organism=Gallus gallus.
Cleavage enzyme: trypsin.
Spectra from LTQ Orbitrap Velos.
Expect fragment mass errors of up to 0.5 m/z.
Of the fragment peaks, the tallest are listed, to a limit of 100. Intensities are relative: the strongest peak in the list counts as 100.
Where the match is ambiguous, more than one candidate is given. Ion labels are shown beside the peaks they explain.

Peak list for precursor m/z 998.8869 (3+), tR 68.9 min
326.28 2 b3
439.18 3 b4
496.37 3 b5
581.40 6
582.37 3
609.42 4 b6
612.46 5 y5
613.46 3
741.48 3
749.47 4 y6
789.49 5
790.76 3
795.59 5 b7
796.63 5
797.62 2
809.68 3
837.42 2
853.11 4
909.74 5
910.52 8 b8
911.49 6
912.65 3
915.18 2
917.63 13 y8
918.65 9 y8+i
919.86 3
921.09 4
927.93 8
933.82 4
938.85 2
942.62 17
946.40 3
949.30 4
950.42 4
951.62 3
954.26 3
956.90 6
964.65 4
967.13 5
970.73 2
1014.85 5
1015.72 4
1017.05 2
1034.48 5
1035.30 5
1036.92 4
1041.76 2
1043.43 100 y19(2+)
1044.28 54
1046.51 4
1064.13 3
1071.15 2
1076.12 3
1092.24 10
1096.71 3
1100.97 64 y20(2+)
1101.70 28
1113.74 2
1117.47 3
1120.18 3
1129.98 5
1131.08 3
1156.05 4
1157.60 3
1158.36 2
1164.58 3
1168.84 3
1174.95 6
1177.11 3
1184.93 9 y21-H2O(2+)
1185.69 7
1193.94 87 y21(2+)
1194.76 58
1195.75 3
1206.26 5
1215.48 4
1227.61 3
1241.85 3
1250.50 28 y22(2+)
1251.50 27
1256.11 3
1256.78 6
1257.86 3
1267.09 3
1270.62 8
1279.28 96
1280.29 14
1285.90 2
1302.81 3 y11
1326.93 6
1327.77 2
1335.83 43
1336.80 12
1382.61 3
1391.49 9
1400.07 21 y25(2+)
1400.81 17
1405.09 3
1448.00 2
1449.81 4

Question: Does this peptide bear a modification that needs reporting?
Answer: No, none.

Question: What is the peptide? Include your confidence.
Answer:
  PVELGLWDGPLSLSEVEQKPAHPLRVK - 99%

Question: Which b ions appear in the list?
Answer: b3, b4, b5, b6, b7 and b8.